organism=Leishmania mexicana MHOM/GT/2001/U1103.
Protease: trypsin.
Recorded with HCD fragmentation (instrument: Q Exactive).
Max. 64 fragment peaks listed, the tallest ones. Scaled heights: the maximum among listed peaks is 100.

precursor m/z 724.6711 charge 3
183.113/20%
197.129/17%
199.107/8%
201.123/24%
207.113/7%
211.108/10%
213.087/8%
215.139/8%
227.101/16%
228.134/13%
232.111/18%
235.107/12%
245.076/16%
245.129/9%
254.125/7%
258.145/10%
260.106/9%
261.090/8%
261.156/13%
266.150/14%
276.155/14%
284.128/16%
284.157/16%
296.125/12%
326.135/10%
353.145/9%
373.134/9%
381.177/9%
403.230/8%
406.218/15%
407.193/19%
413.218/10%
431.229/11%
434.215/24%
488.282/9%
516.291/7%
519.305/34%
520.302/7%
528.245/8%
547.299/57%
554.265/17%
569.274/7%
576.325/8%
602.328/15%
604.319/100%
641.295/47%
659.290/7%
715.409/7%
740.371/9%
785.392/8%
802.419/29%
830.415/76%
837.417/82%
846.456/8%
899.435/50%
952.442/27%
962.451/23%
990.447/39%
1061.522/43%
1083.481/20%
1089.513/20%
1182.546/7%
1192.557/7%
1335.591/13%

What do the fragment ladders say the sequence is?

The uncharged mass of the precursor at m/z 724.6711 (3+) is 2170.991 Da.

The y series is read from the C-terminus and starts from water plus a proton (19.018):
y2 276.155: +257.137 = perhaps E + K, or R + T (order unknown)
y3 407.193: +131.038 = M
y4 554.265: +147.072 = F
y5 641.295: +87.030 = S
y6 740.371: +99.076 = V
y7 837.417: +97.046 = P
y8 952.442: +115.025 = D
y9 1083.481: +131.039 = M
y10 1182.546: +99.065 = V
From the last y ion to the intact peptide (MH+): 989.45 = a stretch of undetermined residues

Take a proton (1.007) as the start and read the b series from the N-terminus:
b? 434.215: +433.208 = a stretch of undetermined residues
b? 547.299: +113.084 = L/I
b? 604.319: +57.020 = G
b? 830.415: +226.096 = perhaps E + P (order unknown)
b? 990.447: +160.032 = C(+57.02)
b? 1089.513: +99.066 = V
b? 1335.591: +246.078 = perhaps D + M (order unknown)

The steps fix [gap 433.208]LG[gap 226.096]C(cam)VMDPVSFM[gap 257.137], where a mass stands for residues that they leave open. Read L as L or I.

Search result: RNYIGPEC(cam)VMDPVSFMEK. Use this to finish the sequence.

RNY weighs 433.207, for the gap of 433.208.
PE weighs 226.095, for the gap of 226.096.
EK weighs 257.138, for the gap of 257.137.
Its calculated mass is 2170.985 Da, and the precursor gives 2170.991.

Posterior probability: 99%
Peak annotations: 197.129: int. PV; 199.107: int. PE-CO; 207.113: int. SF-CO; 213.087: int. DP; 227.101: int. PE; 232.111: int. C(cam)V-CO; 235.107: int. SF; 254.125: b(2)-NH3; 258.145: y(2)-H2O; 260.106: int. C(cam)V; 261.090: int. ME; 276.155: y(2); 406.218: a(3); 407.193: y(3); 431.229: int. YIGP; 434.215: b(3); 519.305: a(4); 547.299: b(4); 554.265: y(4); 576.325: a(5); 604.319: b(5); 641.295: y(5); 659.290: b(11)-H2O++; 740.371: y(6); 802.419: a(7); 830.415: b(7); 837.417: y(7); 952.442: y(8); 962.451: a(8); 990.447: b(8); 1061.522: a(9); 1083.481: y(9); 1089.513: b(9); 1182.546: y(10); 1335.591: b(11)